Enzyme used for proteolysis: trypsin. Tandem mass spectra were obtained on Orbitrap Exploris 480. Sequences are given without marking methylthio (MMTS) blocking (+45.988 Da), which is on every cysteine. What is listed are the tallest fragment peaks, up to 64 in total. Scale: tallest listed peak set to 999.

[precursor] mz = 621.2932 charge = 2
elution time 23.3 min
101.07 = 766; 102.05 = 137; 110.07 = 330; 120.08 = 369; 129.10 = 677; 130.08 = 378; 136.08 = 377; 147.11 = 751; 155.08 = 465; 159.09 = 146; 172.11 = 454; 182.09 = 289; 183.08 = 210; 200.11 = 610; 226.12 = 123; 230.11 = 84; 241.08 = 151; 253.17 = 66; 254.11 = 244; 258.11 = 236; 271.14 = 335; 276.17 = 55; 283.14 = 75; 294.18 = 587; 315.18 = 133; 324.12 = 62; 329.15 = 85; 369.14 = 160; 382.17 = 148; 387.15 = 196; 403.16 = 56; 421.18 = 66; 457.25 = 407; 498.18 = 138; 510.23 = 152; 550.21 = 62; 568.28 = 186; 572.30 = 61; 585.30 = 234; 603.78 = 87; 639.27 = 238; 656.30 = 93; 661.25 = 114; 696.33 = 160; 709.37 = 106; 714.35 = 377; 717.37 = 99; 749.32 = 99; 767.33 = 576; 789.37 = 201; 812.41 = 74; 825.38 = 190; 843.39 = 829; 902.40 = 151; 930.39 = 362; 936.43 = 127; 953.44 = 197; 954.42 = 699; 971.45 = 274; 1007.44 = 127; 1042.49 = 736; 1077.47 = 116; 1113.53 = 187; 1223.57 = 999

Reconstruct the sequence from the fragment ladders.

Taking the precursor at m/z 621.2932 with its charge of 2+, we get a neutral mass of 1240.572 Da.

For the y series, read from the C-terminus and start from water plus a proton (19.018):
y1 147.11: +128.09 = K
y2 294.18: +147.07 = F
y3 457.25: +163.07 = Y
y5 714.35: +257.10 = a gap (could be A + W, or E + Q, in either order)
y6 843.39: +129.04 = E
y7 971.45: +128.06 = Q
y8 1042.49: +71.04 = A
y9 1113.53: +71.04 = A
MH+ exceeds the last y ion by 128.05, corresponding to Q

b-ion ladder, read starting at the N-terminus, from a single proton (1.007):
b2 200.11: +199.10 = a gap (could be A + Q, in either order)
b3 271.14: +71.03 = A

From these steps alone: QAAQE[257.10 Da]YFK.

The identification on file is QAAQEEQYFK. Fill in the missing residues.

Gap 257.10 -> EQ (257.101)
Peptide mass: 1240.572 Da (calculated).

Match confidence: confident
Fragment assignments: y_1 at 147.11 | y_2 at 294.18 | y_3 at 457.25 | y_5 at 714.35 | y_6 at 843.39 | y_7 at 971.45 | y_8 at 1042.49 | y_9 at 1113.53 | b_2 at 200.11 | b_3 at 271.14 | y_1-NH3 at 130.08 | y_2-H2O at 276.17 | y_4-NH3 at 568.28 | y_5-H2O at 696.33 | y_6-H2O at 825.38 | y_7-H2O at 953.44 | y_7-NH3 at 954.42 | b_2-H2O at 182.09 | b_2-NH3 at 183.08 | b_3-NH3 at 254.11 | b_4-NH3 at 382.17 | b_6-H2O at 639.27 | b_7-H2O at 767.33 | b_8-H2O at 930.39 | b_9-H2O at 1077.47 | a_1 at 101.07 | a_2 at 172.11 | internal QE at 258.11 | internal AQE at 329.15 | internal QEE-H2O at 369.14 | internal QEE at 387.15 | internal EQY-H2O at 403.16 | internal EQY at 421.18 | imm(F) at 120.08 | imm(Y) at 136.08